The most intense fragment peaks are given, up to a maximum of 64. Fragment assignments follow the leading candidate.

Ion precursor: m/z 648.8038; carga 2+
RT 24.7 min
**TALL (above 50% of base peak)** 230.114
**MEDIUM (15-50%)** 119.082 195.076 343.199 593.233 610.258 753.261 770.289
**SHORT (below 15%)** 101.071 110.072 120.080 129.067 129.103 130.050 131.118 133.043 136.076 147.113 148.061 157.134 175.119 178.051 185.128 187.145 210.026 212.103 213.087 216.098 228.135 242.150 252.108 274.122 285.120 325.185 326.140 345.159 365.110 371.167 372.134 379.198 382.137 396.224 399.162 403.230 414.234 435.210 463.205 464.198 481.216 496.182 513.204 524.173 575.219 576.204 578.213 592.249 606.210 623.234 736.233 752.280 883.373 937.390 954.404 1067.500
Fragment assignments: Imm-Q at 101.07, Imm-H at 110.07, y1-H2O at 130.05, Imm-C(cam) at 133.04, y1 at 148.06, internal-IA-CO at 157.13, internal-IA at 185.13, b2-H2O at 212.10, b2-NH3 at 213.09, b2 at 230.11, internal-QI at 242.15, internal-NH at 252.11, internal-IC[Carbamidomethyl] at 274.12, y2 at 285.12, b3-H2O at 325.19, b3 at 343.20, internal-AIC[Carbamidomethyl] at 345.16, internal-C[Carbamidomethyl]PN at 372.13, y3-NH3 at 382.14, b4-H2O at 396.22, y3 at 399.16, b4 at 414.23, internal-PNNH at 463.21, y4-NH3 at 496.18, y4 at 513.20, y5-H2O at 592.25, y5-NH3 at 593.23, y5 at 610.26, y6-H2O at 752.28, y6-NH3 at 753.26, y6 at 770.29, y7 at 883.37, y8-NH3 at 937.39, y8 at 954.40, y9 at 1067.50
Call: TQIAIC[Carbamidomethyl]PNNHE
Estimated confidence: 99%
Molecular formula: C53H85N17O19S
Precursor error: +0.2 ppm
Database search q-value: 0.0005
Measured neutral mass: 1295.593 Da
Specificity: one end was not made by the enzyme

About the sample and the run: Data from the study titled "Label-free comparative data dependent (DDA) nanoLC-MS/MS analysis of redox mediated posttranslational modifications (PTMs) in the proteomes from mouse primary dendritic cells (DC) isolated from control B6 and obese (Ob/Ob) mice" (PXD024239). Organism(s): Mus musculus. Proteins were cut into peptides with trypsin. Mass spectrometer: Q Exactive HF.